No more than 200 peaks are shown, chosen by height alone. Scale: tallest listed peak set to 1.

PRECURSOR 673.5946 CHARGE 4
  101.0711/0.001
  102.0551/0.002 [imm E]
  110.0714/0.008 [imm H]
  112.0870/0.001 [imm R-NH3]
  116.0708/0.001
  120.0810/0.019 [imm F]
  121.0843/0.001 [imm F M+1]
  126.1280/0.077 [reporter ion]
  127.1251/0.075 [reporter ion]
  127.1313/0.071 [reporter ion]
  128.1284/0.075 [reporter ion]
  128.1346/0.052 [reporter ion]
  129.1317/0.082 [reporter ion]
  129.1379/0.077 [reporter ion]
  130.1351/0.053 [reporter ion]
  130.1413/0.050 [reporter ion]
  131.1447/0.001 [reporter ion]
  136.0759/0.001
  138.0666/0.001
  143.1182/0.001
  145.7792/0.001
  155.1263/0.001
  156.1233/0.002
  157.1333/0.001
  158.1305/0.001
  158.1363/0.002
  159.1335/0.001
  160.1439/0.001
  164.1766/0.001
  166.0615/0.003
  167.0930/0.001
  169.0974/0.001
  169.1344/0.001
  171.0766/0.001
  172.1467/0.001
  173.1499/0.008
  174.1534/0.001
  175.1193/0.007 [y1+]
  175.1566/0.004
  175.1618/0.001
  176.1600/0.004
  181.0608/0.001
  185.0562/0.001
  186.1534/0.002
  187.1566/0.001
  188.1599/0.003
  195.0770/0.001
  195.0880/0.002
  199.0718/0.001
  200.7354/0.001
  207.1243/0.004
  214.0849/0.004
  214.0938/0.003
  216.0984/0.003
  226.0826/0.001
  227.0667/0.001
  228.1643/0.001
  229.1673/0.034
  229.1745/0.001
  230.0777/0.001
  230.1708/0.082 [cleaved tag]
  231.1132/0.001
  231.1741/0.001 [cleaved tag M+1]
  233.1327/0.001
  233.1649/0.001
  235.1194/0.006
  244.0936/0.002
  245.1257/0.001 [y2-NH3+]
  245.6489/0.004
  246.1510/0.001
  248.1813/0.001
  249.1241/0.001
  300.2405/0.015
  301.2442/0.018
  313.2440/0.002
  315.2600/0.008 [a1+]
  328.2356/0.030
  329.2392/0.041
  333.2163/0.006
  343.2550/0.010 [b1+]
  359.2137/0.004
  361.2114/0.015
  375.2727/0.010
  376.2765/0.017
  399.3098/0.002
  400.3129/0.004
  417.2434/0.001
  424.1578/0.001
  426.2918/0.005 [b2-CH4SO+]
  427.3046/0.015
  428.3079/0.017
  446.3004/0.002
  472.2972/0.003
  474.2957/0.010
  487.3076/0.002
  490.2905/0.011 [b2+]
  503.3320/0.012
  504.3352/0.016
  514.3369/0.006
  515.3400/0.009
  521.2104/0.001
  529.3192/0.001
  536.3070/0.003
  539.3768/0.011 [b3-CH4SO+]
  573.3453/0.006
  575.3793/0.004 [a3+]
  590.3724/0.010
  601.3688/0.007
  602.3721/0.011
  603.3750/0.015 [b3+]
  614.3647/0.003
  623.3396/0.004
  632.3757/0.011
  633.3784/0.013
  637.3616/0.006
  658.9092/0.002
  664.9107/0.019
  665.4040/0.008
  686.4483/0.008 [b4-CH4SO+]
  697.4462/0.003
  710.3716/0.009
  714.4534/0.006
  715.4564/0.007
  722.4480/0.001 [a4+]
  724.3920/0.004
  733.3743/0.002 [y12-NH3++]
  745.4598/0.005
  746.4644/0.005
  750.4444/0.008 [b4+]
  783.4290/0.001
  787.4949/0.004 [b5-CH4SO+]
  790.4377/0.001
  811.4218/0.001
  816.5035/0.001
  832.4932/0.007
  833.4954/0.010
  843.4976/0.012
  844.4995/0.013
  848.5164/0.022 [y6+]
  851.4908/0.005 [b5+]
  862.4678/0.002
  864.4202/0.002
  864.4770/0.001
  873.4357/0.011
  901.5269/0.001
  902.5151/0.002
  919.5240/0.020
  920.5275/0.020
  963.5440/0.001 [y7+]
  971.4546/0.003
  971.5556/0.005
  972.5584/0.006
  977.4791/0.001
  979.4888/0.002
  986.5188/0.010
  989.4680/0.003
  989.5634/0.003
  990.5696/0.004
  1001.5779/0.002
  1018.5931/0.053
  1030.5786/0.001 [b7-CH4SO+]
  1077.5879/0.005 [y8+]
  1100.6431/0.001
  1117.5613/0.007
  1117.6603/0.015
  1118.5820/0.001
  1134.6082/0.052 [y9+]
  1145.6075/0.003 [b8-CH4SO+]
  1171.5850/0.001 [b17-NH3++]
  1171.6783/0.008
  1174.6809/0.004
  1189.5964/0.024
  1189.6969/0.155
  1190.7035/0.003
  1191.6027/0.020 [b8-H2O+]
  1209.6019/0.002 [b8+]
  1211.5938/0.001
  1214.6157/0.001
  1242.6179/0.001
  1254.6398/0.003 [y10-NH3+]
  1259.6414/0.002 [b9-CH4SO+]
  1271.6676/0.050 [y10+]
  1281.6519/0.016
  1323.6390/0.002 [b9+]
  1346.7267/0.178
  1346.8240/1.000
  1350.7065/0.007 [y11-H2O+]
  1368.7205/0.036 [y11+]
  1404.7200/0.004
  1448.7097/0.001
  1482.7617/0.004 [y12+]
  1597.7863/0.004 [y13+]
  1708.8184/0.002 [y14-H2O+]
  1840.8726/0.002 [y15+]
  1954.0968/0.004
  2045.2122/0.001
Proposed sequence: [TMT6plex]-IM[Oxidation]LFTNEDNPHGNDSAK[TMT6plex]ASR 0.90
Theoretical neutral mass: 2690.3488 Da | Error: +0.2 ppm | Bond coverage: 14 of 19 | Organism: Homo sapiens | Stretches of unproven order: N6-E7, S15-S19

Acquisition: The sample was taken from Homo sapiens. The sample: strain: iPSC line with NKX2-1 GFP and SFTPC tdTomato reporters; material: iPSC-derived alveolar epithelial type 2 cells; genotype: doxycycline-inducible KRAS G12D in AAVS1; extract: whole proteome; tmt mix: doxycycline vs vehicle. Proteins were cut into peptides with trypsin. Run on Q Exactive HF-X. Where isotope peaks gave a fragment's charge, it was converted to its singly charged m/z.